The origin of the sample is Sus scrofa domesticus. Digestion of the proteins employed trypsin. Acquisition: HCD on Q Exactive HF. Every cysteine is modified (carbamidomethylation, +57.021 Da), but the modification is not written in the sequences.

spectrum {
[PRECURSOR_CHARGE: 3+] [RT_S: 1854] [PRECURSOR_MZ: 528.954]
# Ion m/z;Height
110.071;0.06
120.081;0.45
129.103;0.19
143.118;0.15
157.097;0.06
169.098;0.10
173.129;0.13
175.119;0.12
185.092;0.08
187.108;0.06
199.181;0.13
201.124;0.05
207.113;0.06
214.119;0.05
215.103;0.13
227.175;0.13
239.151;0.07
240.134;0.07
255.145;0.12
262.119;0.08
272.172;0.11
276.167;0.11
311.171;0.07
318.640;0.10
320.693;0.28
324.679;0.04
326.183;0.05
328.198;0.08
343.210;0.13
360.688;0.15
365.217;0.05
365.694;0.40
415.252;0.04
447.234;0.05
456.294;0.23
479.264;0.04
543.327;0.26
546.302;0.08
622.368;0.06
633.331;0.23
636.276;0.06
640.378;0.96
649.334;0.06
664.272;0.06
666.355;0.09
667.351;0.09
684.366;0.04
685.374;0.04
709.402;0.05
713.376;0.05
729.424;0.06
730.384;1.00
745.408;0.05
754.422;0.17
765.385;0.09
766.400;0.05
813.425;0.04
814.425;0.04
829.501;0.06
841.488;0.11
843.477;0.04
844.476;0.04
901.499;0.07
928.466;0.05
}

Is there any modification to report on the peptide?
No.

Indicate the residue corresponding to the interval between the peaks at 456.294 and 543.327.
Gap: 87.033 | Match: serine (S) | Residue mass: 87.032

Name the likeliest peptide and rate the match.
QKAPATSFNPSLAPR (high)

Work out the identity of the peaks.
ion	m/z
b2-H2O^2	120.081
internal-PS-CO	157.097
internal-AP	169.098
internal-SL-CO	173.129
y1	175.119
internal-PS	185.092
internal-SL	201.124
b2-H2O	239.151
b2-NH3	240.134
y2-NH3	255.145
internal-FN	262.119
y2	272.172
b3-NH3	311.171
y6^2	320.693
y3-NH3	326.183
b3	328.198
y3	343.210
y4	456.294
b5-NH3	479.264
y5	543.327
y6-H2O	622.368
y6	640.378
b7-H2O	666.355
b7	684.366
y7	754.422
b8-H2O	813.425
b8-H2O 13C	814.425